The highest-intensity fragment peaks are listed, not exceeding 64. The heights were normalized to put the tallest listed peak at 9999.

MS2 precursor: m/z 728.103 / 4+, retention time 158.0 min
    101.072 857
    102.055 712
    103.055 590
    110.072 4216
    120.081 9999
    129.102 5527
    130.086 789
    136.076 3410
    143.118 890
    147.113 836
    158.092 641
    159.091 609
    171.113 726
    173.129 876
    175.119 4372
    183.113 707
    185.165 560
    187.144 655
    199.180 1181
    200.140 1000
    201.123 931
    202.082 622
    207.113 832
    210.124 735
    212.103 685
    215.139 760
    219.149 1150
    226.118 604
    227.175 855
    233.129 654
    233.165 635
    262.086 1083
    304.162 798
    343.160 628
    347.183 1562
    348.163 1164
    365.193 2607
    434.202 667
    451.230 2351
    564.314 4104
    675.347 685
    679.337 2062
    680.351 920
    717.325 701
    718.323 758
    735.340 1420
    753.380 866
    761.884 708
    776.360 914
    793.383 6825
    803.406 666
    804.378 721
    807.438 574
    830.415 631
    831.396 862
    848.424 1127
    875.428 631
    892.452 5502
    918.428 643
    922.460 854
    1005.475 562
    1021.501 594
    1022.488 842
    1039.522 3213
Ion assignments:
101.072 → a1+
102.055 → E immonium
110.072 → H immonium
120.081 → F immonium
143.118 → internal-GI-CO
158.092 → y1-NH3+
171.113 → internal-GI
173.129 → internal-IS-CO
175.119 → y1+
183.113 → internal-IS-H2O
200.140 → a2+
201.123 → internal-IS
202.082 → internal-NS
210.124 → b2-H2O+
226.118 → y3++
262.086 → internal-M[+15.9949]N
304.162 → y2+
343.160 → internal-NDI
347.183 → b3-H2O+
348.163 → b3-NH3+
365.193 → b3+
434.202 → y3-NH3+
451.230 → y3+
564.314 → y4+
679.337 → y5+
717.325 → b7-H2O+
735.340 → b7+
753.380 → b15-NH3++
761.884 → b15++
776.360 → y6-NH3+
793.383 → y6+
830.415 → b8-H2O+
831.396 → b8-NH3+
848.424 → b8+
875.428 → y7-NH3+
892.452 → y7+
918.428 → b9-NH3+
1021.501 → y8-H2O+
1022.488 → b10+
1039.522 → y8+
Putative peptide: QVHPDTGISSKAMGIM[+15.9949]NSFVNDIFER (fair, 80%) / QVHPDTGISSKAM[+15.9949]GIMNSFVNDIFER (speculative, 15%)
Positional isomers that this scan does not fully resolve.
Observed mass: 2908.383 Da

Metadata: Taxon: Homo sapiens. Recorded for this sample: material: peripheral blood mononuclear cells; treatment: inflammatory stimulation; extract: nuclear proteins; method: Q Exactive LC-MS/MS. The protein sample was treated with trypsin for digestion. Fragmentation | HCD.